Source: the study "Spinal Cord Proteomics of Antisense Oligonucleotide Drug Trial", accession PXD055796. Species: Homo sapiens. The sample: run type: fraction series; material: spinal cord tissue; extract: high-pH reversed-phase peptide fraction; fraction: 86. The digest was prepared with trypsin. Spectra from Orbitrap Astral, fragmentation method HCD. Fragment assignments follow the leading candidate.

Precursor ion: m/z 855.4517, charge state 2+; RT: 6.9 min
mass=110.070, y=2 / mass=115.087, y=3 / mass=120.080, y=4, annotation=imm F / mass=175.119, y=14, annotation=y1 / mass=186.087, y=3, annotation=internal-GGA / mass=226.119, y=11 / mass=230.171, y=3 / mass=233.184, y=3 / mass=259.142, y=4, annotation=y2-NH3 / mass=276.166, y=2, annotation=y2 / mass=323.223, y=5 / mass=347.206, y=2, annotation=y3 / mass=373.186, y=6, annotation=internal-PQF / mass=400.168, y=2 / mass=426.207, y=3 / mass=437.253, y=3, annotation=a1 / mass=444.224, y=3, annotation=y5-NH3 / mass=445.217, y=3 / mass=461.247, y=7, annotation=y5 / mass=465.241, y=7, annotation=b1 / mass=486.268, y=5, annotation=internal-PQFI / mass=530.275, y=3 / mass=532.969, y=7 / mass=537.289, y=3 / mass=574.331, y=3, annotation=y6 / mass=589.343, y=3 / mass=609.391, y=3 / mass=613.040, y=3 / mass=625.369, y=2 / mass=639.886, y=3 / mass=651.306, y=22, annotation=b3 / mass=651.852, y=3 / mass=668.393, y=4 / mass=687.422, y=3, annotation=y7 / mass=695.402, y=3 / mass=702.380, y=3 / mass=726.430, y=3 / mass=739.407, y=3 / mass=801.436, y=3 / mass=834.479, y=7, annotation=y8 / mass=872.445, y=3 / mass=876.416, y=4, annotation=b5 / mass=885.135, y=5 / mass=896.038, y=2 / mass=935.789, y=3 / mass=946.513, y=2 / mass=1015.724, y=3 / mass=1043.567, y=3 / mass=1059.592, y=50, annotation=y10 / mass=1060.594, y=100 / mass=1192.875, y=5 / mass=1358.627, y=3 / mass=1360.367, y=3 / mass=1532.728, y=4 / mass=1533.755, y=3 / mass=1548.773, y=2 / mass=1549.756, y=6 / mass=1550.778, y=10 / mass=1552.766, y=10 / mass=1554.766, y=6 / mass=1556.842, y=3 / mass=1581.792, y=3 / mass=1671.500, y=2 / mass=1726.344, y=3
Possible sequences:
1) [TMTpro]-C[Carbamidomethyl]ADPQFIIGGATR, probability 99%
PTMs: a TMTpro tag on the N-terminus and carbamidomethylation on C1 | Formula: C68[13C]7H121N19[15N]2O22S | Monoisotopic mass: 1708.8891 Da | Precursor error: -0.2 ppm | Bonds covered: 9 of 12 | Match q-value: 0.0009 | Protein: Calpain-2 catalytic subunit (CAPN2, P17655) | Residues: 82-94 | Taxon: Homo sapiens | Cleavage: one end was not made by the enzyme | Order not shown by the fragments: A2-D3, P4-Q5